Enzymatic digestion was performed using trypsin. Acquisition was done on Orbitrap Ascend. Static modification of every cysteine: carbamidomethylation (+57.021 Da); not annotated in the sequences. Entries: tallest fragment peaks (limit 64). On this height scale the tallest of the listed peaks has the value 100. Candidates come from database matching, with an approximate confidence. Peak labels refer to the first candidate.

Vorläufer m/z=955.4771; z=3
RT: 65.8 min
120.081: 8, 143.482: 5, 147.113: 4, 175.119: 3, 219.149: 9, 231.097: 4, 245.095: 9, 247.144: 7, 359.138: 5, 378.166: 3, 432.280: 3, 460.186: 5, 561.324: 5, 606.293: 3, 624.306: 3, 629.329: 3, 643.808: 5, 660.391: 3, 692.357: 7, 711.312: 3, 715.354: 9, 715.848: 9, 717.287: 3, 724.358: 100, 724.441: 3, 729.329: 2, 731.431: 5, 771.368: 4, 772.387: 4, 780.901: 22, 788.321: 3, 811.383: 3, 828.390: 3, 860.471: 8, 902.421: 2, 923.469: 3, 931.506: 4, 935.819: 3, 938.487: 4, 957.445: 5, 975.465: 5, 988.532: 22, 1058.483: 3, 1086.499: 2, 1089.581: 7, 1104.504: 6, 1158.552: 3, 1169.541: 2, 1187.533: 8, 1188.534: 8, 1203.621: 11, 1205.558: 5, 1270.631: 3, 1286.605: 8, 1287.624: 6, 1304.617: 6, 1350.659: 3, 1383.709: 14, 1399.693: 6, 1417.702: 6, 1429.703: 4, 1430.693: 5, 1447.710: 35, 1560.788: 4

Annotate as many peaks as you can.
120.081 [immonium F] | 147.113 [y1] | 219.149 [a2] | 231.097 [int. TE] | 245.095 [int. PM(+15.99)] | 247.144 [b2] | 359.138 [int. PM(+15.99)N] | 378.166 [int. TEF] | 432.280 [y4] | 460.186 [int. PM(+15.99)NT] | 561.324 [y5] | 606.293 [b5-H2O] | 624.306 [b5] | 660.391 [y6] | 692.357 [y14-CH4SO++] | 715.354 [y14-H2O++] | 715.848 [y14-NH3++] | 724.358 [y14++] | 731.431 [y7] | 771.368 [b6] | 772.387 [y15-NH3++] | 780.901 [y15++] | 828.390 [b7] | 860.471 [y8] | 931.506 [y9] | 957.445 [b8-H2O] | 975.465 [b8] | 988.532 [y10] | 1086.499 [b9-H2O] | 1089.581 [y11] | 1104.504 [b9] | 1187.533 [b10-H2O] | 1188.534 [b10-H2O isotope] | 1203.621 [y12] | 1205.558 [b10] | 1286.605 [b11-H2O] | 1304.617 [b11] | 1350.659 [y13] | 1383.709 [y14-CH4SO] | 1399.693 [b12-H2O] | 1417.702 [b12] | 1429.703 [y14-H2O] | 1430.693 [y14-NH3] | 1447.710 [y14] | 1560.788 [y15]

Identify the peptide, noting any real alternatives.
FVTEFFGFETVLPM(+15.99)NTGAEAVETALK (99%)

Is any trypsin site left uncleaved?
No, none.

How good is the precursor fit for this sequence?
The calculated m/z equals 955.4736; accordingly, the error equals +3.7 ppm.